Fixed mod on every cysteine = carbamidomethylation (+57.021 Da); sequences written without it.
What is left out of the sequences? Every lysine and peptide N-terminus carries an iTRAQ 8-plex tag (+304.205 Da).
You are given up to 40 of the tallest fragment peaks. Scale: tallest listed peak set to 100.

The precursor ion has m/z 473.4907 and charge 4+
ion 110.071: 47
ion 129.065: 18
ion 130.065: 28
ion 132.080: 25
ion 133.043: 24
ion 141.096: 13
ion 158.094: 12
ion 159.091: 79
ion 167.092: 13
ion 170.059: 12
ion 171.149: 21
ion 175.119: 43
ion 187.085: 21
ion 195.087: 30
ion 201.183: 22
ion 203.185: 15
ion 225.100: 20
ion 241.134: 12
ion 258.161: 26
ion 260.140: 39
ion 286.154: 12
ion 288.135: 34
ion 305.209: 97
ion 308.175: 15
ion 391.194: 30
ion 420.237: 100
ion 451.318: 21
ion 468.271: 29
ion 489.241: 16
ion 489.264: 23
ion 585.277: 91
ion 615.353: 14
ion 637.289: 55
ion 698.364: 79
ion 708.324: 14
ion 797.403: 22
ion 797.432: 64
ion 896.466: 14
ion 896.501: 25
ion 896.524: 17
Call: DCGATWVVLGHSER, 0.99
PTMs: only the fixed ones | Calculated mass: 1889.9361 Da | Error: -1.3 ppm | Intensity explained: 65% | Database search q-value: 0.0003 | Protein: Triosephosphate isomerase (USP5, A0ABI7XRR2) | Location: 927-940 | Protein's organism: Felis catus | Neutral mass: 1889.934 Da
Annotated peaks: 420.24 -> b1, 585.28 -> y5, 159.09 -> imm. W, 698.36 -> y6, 797.43 -> y7, 637.29 -> b3, 110.07 -> imm. H, 175.12 -> y1, 260.14 -> int. TW-CO, 288.14 -> int. TW, 195.09 -> int. GH, 391.19 -> y3, 896.50 -> y8, 133.04 -> imm. C(cam), 225.10 -> int. HS, 129.07 -> int. GA, 308.18 -> int. LGH, 708.32 -> b4, 167.09 -> int. GH-CO, 158.09 -> y1-NH3, 286.15 -> y2-H2O

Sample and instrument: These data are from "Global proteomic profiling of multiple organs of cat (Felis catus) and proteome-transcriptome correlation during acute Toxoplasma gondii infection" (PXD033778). The sample derives from Felis catus. Sample conditions: time: 7 days post-infection. Proteins were digested with trypsin. Instrument = TripleTOF 5600.